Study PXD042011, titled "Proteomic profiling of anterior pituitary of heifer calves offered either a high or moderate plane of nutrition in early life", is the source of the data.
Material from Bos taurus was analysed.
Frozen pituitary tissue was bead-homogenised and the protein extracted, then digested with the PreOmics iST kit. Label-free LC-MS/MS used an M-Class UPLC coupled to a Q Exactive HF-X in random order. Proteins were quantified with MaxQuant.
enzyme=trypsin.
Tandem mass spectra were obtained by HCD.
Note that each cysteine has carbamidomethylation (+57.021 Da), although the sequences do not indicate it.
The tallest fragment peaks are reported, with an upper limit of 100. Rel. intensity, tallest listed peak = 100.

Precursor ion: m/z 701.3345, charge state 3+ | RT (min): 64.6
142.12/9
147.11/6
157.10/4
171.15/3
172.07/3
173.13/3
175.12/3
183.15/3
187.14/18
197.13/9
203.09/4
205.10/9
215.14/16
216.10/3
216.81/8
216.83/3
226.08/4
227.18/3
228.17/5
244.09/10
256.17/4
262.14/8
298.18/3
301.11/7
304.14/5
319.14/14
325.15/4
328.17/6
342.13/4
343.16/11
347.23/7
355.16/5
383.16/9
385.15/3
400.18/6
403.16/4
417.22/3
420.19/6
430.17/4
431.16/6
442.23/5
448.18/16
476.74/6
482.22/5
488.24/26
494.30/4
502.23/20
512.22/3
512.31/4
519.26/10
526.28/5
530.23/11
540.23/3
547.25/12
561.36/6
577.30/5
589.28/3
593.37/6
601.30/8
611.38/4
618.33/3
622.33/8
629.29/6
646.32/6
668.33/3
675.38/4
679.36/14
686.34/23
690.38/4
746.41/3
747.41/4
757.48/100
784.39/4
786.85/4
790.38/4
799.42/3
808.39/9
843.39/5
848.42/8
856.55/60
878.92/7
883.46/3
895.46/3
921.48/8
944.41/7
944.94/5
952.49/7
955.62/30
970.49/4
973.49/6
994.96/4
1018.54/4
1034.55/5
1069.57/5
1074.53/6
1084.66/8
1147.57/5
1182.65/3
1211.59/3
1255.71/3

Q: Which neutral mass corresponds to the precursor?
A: Multiplying (m/z − 1.00728) by 3 gives a neutral mass of 2100.982 Da.

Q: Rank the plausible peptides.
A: ITMALNSCHTSSLPTPEDK - 0.99

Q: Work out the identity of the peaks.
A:
y1: 147.11
a2: 187.14
b2-H2O: 197.13
b2: 215.14
y2: 262.14
SLP internal: 298.18
b3-H2O: 328.17
PED internal: 342.13
b4: 417.22
y4: 488.24
PTPED internal: 540.23
y5: 589.28
y6-H2O: 668.33
y6: 686.34
y14++: 786.85
y7: 799.42
y15++: 843.39
y16++: 878.92
y9: 973.49
y18++: 994.96
y10: 1074.53
y11: 1211.59

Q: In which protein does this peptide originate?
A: Prolactin (PRL, P01239), residues 81 to 99 (not unique: other genes encoding it, 1).